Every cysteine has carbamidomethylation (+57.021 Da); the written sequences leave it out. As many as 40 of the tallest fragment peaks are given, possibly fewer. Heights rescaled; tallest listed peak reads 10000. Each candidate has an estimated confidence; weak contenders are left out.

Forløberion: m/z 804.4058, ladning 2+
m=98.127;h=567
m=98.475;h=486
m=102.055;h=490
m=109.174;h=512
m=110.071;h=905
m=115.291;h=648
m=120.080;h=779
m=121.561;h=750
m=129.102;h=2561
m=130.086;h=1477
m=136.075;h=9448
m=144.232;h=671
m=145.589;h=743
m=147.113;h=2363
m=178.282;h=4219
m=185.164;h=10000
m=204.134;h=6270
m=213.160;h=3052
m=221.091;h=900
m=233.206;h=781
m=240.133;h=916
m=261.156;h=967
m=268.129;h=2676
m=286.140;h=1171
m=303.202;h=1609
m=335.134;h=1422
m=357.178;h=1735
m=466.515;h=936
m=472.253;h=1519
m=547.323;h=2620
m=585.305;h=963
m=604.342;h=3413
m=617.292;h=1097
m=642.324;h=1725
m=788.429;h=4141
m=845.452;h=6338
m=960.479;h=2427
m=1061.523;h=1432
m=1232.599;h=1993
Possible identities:
  VIYGNTDGPSGPFVGK: very strong
Molecular formula: C73H110N18O23 | Share of listed intensity explained: 73% | Backbone bonds with an ion: 11 of 15 | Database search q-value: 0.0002 | Species: Homo sapiens | Precursor neutral mass: 1606.797 Da | Stretches of unproven order: V1-I2, G4-N5, P9-S10, P12-F13
Ions assigned: 185.164 [a2+] | 136.075 [imm. Y] | 845.452 [y9+] | 204.134 [y2+] | 788.429 [y8+] | 604.342 [y6+] | 213.160 [b2+] | 547.323 [y5+] | 129.102 [y1-H2O+] | 960.479 [y10+] | 147.113 [y1+] | 1232.599 [y13+] | 303.202 [y3+] | 130.086 [y1-NH3+] | 1061.523 [y11+] | 335.134 [YGN internal] | 585.305 [PSGPFV internal] | 221.091 [YG internal] | 120.080 [imm. F]

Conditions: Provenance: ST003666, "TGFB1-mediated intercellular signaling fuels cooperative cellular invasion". Sample species: Homo sapiens. Sample details: material: conditioned medium; strain: follower subpopulation. The peptides come from proteins digested with trypsin. Measured on Thermo Orbitrap Fusion Lumos Tribrid (HCD).